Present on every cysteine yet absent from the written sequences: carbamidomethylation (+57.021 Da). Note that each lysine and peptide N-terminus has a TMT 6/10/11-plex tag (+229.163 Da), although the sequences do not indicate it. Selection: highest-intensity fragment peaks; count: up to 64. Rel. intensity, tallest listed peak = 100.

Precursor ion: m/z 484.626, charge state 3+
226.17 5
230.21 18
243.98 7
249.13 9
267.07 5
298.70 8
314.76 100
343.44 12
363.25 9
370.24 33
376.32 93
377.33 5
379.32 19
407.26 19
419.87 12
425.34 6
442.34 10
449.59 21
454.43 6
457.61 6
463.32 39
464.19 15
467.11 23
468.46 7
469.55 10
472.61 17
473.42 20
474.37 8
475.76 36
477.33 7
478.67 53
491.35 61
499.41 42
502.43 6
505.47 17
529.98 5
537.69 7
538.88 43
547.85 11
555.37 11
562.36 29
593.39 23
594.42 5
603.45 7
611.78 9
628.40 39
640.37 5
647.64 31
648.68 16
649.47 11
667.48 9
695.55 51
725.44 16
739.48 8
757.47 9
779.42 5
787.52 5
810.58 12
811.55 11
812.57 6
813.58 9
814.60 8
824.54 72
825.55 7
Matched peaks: [(376.32, "y1 +K"), (491.35, "y2 +D"), (628.40, "y3 +H"), (314.76, "y3^2"), (757.47, "y4 +E"), (379.32, "y4^2"), (477.33, "y6^2 +PV"), (555.37, "y8^2 +VG"), (343.44, "b1 +I"), (442.34, "b2 +V"), (499.41, "b3 +G"), (298.70, "b4^2 +P"), (695.55, "b5 +V"), (824.54, "b6 +E"), (538.88, "b8^2 +HD"), (739.48, "y4-18"), (529.98, "b8-18^2"), (478.67, "prec-18^3"), (377.33, "y1 13C"), (825.55, "b6 13C")]
Peptide call: IVGPVEHDK (confidence 0.99)
Modifications: only the fixed ones | Backbone bonds with an ion: 8 of 8 | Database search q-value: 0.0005 | Measured neutral mass: 1450.856 Da | Order taken from the database: none

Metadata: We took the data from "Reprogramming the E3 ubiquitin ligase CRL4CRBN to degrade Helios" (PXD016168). The sample was obtained from Homo sapiens. Proteolysis: trypsin. Instrument: Orbitrap Fusion Lumos; fragmentation: CID. MS2 resolution: low (0.5 m/z tolerance).